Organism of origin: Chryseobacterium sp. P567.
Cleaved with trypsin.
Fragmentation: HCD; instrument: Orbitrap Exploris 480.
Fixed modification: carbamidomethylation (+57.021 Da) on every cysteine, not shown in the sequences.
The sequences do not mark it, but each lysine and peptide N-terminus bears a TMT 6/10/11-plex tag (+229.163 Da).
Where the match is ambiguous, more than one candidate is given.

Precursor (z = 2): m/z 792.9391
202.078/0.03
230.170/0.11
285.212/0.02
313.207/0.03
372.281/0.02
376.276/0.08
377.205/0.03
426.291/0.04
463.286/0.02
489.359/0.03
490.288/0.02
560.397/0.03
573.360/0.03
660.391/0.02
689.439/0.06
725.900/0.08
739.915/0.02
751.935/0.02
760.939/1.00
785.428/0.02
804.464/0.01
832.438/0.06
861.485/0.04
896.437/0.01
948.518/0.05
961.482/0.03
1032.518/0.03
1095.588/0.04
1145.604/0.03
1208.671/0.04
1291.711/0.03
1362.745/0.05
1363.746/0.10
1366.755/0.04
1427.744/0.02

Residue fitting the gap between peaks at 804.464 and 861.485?
The gap is 57.021, which matches glycine (G), residue mass 57.021.

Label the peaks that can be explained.
tag ion: 230.170
y1: 376.276
b1: 377.205
b2-CH4SO: 426.291
y2: 489.359
b2: 490.288
y3: 560.397
b3-CH4SO: 573.360
b4-CH4SO: 660.391
y4: 689.439
precursor-CH4SO^2: 760.939
y5: 804.464
b6-CH4SO: 832.438
y6: 861.485
b6: 896.437
y7: 948.518
b7-CH4SO: 961.482
b8-CH4SO: 1032.518
y8: 1095.588
b9-CH4SO: 1145.604
y9: 1208.671

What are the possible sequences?
- M[+15.9949]LFSGDEALK (confidence 99%)